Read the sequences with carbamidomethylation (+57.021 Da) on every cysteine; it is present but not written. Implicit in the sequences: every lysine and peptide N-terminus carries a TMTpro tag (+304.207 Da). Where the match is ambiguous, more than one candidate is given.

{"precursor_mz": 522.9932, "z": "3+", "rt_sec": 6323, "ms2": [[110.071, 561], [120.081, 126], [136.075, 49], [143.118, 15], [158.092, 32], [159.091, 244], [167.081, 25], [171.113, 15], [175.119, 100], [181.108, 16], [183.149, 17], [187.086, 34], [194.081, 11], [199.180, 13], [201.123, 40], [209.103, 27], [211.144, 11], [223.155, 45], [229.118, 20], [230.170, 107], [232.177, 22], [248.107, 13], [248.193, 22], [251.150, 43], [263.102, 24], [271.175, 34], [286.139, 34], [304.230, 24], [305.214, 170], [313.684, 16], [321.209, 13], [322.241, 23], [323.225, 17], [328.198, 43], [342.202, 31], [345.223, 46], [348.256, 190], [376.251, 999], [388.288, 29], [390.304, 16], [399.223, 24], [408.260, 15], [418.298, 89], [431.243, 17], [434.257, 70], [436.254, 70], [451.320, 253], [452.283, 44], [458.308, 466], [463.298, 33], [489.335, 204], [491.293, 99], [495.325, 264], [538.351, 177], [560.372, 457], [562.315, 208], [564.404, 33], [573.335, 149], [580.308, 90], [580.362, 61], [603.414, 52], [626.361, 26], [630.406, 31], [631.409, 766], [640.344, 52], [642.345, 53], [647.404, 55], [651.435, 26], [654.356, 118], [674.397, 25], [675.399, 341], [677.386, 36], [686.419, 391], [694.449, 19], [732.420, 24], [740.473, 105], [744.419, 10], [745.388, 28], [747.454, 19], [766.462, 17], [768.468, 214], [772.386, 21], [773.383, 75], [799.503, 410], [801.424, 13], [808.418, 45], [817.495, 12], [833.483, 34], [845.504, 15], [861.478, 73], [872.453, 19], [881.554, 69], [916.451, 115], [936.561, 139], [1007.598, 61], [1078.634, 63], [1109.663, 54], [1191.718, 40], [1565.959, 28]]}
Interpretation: ALAAHLLDLGLR
Match probability: 99%
Modified residues: only the fixed ones; Elemental formula: C65[13C]7H124N18[15N]2O18; Calculated mass: 1565.9578 Da; Intensity explained: 62%; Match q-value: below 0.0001; Protein match: Dynein axonemal assembly factor 5 (Dnaaf5, B9EJR8); Taxon: Mus musculus; Neutral mass: 1565.958 Da; Residues the ladder does not order: G10-L11
Peak identities: immonium H 110.071, int LG-CO 143.118, y1-NH3+ 158.092, int LG 171.113, y1+ 175.119, int AH-CO 181.108, int LD-CO 201.123, int AH 209.103, int HL-CO 223.155, int LD 229.118, int HL 251.150, y2-NH3+ 271.175, int DLG 286.139, whole tag 305.214, y3-NH3+ 328.198, int LLD 342.202, y3+ 345.223, a1+ 348.256, b1+ 376.251, int LDLG 399.223, y4+ 458.308, b2+ 489.335, b3+ 560.372, y5+ 573.335, a4+ 603.414, b4+ 631.409, y6+ 686.419, a5+ 740.473, b5+ 768.468, y7+ 799.503, b6+ 881.554, y8+ 936.561, y9+ 1007.598, y10+ 1078.634, b8+ 1109.663, y11+ 1191.718

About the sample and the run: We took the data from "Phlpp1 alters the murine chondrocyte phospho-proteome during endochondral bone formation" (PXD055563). Organism(s): Mus musculus. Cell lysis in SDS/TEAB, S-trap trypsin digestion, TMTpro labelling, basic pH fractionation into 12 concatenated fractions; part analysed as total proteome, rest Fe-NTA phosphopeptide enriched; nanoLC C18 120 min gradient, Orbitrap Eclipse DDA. Digestion enzyme: trypsin.